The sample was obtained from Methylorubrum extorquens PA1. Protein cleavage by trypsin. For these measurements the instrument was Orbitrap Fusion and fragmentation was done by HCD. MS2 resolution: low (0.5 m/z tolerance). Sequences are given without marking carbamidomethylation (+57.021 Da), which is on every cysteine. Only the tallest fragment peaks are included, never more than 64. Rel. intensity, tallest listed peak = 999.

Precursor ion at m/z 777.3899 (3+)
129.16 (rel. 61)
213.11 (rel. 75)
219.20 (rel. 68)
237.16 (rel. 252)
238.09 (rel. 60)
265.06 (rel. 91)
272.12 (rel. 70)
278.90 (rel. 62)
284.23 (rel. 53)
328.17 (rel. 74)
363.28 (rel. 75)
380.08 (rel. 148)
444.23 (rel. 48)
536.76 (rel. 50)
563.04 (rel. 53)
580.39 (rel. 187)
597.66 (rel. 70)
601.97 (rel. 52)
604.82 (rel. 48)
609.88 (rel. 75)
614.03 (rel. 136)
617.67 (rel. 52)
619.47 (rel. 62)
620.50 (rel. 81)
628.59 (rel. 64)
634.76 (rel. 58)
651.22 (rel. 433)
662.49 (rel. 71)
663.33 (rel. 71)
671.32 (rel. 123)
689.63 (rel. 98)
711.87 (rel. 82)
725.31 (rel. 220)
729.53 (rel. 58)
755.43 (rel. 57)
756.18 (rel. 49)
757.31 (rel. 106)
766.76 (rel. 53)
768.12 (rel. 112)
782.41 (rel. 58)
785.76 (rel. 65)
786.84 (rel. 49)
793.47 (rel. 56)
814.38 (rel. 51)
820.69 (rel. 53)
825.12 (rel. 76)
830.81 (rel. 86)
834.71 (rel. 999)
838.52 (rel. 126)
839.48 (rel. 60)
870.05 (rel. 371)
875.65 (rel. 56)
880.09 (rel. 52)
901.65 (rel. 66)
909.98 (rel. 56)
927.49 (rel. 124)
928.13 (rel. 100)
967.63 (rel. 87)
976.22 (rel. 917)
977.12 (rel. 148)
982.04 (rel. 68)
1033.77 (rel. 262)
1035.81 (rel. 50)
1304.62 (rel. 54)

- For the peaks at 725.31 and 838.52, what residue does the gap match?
  The residue mass of leucine or isoleucine (L/I) is 113.08, which matches the gap of 113.21.

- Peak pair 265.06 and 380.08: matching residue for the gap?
  The step is 115.02; aspartate (D) has residue mass 115.03 and matches it.

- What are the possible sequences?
  TYDPDAPGGRPLHDLPPERQV
Estimated confidence: near certain, 99%
Close rivals: nothing close

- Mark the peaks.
  a2 = 237.16, b2 = 265.06, y6^2 = 363.28, b3 = 380.08, y16^3 = 580.39, y11^2 or y18^3 = 651.22, b6 = 663.33, b13^2 or y19^3 = 689.63, y6 = 725.31, y13^2 = 757.31, y15^2 = 834.71, y7 = 838.52, y7 13C = 839.48, y16^2 = 870.05, y17^2 = 927.49, y18^2 = 976.22, y19^2 = 1033.77

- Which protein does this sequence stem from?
  DUF3618 domain-containing protein (BK022_06145, A0A1S1PBI9), residues 108 to 128.

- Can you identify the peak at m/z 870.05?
  Peak m/z 870.05 -> y16^2: the last 16 residues (APGGRPLHDLPPERQV), charge 2+.

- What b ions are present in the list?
  b2, b3 and b6.